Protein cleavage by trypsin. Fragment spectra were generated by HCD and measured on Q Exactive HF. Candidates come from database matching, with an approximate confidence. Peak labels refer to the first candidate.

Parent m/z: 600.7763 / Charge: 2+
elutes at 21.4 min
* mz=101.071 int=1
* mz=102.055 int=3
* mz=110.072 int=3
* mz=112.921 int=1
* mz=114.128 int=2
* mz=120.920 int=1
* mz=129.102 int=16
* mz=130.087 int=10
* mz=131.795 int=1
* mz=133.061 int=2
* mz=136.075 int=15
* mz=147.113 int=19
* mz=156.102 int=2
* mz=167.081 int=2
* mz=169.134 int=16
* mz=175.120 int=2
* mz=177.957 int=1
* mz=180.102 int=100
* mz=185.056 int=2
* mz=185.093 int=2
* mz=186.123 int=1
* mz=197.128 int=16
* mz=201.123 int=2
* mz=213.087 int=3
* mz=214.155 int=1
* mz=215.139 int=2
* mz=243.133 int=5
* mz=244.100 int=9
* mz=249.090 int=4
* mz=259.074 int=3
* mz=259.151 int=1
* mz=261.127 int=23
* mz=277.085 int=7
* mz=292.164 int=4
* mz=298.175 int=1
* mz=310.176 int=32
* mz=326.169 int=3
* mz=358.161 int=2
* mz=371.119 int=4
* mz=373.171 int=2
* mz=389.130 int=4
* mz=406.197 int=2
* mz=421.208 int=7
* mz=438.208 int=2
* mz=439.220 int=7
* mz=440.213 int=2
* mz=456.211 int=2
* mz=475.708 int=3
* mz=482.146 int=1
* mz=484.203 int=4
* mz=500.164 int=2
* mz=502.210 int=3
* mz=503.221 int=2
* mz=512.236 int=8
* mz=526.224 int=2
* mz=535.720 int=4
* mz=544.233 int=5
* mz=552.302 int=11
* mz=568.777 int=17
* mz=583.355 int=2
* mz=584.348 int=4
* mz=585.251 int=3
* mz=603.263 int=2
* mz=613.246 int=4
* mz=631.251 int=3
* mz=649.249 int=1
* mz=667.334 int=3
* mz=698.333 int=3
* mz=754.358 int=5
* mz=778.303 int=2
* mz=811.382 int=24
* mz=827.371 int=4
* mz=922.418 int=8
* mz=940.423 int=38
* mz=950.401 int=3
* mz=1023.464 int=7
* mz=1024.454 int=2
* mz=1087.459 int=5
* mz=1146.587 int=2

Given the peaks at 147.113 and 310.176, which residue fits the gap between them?
The spacing of 163.063 matches tyrosine (Y), whose residue mass is 163.063.

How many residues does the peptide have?
The peptide has 10 residues.

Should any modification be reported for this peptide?
Yes, record oxidation on M2.

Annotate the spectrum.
{"y8": 940.423, "y2": 310.176, "y7": 811.382, "b2": 261.127, "y1": 147.113, "precursor-64^2": 568.777, "b2-64": 197.128, "y1-18": 129.102, "immonium Y": 136.075, "y4": 552.302, "y1-17": 130.087, "y9-64^2": 512.236, "y8-18": 922.418, "y3": 439.220, "internal M(ox)E": 277.085, "y3-18": 421.208, "y9-64": 1023.464, "y9^2": 544.233, "y6": 754.358, "y9": 1087.459, "internal LE": 243.133, "internal M(ox)E-28": 249.090, "internal EGSD": 389.130, "y9-17^2": 535.720, "y2-18": 292.164, "immonium E": 102.055, "b6-64": 585.251, "internal M(ox)E-18": 259.074, "b3-64": 326.169, "y5": 667.334, "b7-64": 698.333, "internal DLE": 358.161, "internal LE-28": 215.139, "internal GSDL": 373.171, "y7^2": 406.197, "b6": 649.249}

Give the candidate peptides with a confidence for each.
LM(ox)EGSDLEYK, 99%

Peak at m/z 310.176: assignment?
m/z 310.176 is due to y2, that is, the last 2 residues (YK), charge 1+.

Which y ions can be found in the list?
y1, y2, y3, y4, y5, y6, y7, y8 and y9.

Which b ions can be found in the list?
b2 and b6.